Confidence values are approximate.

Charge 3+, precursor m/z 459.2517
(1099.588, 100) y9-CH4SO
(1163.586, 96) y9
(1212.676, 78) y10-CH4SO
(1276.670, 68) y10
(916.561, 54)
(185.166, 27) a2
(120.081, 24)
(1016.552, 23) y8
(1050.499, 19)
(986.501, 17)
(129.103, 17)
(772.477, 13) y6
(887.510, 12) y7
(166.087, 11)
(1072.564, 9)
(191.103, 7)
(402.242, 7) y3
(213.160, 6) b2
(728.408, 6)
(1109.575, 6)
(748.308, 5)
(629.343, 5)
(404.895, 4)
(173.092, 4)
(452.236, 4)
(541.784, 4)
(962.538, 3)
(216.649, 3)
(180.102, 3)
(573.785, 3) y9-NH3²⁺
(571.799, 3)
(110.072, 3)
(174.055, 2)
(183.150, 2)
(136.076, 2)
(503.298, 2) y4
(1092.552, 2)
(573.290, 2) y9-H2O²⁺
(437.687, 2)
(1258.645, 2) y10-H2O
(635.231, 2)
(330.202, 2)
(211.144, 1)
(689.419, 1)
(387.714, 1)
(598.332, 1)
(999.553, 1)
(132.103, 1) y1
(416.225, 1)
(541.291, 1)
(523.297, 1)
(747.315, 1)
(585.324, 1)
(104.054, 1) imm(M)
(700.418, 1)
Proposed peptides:
- VLM[Oxidation]EDRLTNRL	near certain, 99%
Monoisotopic mass: 1374.7289 Da; Organism: Homo sapiens; Precursor neutral mass: 1374.733 Da; Residues the ladder does not order: R6-L7, N9-R10

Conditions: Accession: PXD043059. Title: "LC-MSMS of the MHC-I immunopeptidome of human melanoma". The sample is from Homo sapiens. The peptides were analyzed without enzymatic digestion. Data were collected on orbitrap.